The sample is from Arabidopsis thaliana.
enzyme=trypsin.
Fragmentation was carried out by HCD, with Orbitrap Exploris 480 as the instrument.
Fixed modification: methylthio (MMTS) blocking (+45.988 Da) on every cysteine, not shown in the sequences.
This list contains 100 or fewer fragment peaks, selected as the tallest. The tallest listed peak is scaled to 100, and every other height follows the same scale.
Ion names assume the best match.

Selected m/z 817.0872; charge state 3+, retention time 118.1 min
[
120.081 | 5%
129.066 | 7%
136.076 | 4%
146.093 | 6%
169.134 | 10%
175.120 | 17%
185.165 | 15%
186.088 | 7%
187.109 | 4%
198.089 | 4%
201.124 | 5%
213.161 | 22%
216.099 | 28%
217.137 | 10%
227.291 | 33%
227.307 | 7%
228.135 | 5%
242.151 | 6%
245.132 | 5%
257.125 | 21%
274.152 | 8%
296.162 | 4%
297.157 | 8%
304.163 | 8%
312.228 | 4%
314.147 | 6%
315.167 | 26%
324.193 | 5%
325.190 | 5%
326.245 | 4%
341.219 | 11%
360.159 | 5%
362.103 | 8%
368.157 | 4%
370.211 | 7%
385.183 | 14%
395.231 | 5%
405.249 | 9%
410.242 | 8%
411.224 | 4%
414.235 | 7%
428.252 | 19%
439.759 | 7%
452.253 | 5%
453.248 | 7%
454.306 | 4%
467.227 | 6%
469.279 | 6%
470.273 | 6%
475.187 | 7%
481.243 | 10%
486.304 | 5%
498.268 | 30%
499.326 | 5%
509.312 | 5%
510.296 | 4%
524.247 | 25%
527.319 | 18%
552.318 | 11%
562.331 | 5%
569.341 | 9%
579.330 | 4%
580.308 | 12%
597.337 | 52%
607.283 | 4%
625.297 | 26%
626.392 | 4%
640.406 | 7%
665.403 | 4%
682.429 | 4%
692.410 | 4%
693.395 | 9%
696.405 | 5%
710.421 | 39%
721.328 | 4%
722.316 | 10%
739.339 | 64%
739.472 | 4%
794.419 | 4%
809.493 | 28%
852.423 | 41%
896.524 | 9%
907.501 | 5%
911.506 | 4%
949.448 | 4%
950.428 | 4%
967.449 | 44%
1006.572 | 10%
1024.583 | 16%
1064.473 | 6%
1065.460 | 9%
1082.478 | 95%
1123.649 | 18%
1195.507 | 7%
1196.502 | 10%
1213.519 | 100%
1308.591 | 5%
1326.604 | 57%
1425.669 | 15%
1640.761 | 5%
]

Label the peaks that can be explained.
b2 129.066; Y immonium 136.076; y1 175.120; int LV-CO 185.165; int GQ 186.088; int VS 187.109; int SQ-H2O 198.089; int LV 213.161; int SQ 216.099; int LM-CO 217.137; int QV 228.135; int QL 242.151; int LM 245.132; b3 257.125; int VSQ-H2O 297.157; y2 304.163; int VIV 312.228; int GQQ 314.147; int VSQ 315.167; int LVI 326.245; int QLV 341.219; int LMD 360.159; int MDD 362.103; b4-NH3 368.157; int QQL 370.211; b4 385.183; int VSQV 414.235; int IVSQ 428.252; int QLVI 454.306; y3 467.227; int QQLV 469.279; a5 470.273; int LMDD 475.187; b5-NH3 481.243; b5 498.268; y4 524.247; a6 569.341; b6-H2O 579.330; b6-NH3 580.308; b6 597.337; y5-H2O 607.283; y5 625.297; a7 682.429; b7-H2O 692.410; b7-NH3 693.395; b7 710.421; y6-H2O 721.328; y6-NH3 722.316; y6 739.339; b8 809.493; y7 852.423; b9 896.524; y8-H2O 949.448; y8-NH3 950.428; y8 967.449; b10-H2O 1006.572; b10 1024.583; y9-H2O 1064.473; y9-NH3 1065.460; y9 1082.478; b11 1123.649; y10-H2O 1195.507; y10-NH3 1196.502; y10 1213.519; y11-H2O 1308.591; y11 1326.604; y12 1425.669; y14 1640.761

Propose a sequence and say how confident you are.
AGQQLVIVSQVLMDDINTGYER
P(correct): 99%
Runners-up: none in contention

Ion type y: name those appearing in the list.
y1, y2, y3, y4, y5, y6, y7, y8, y9, y10, y11, y12 and y14.

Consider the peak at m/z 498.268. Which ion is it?
Ion b5 is the peak at m/z 498.268: the first 5 residues (AGQQL), charge 1+.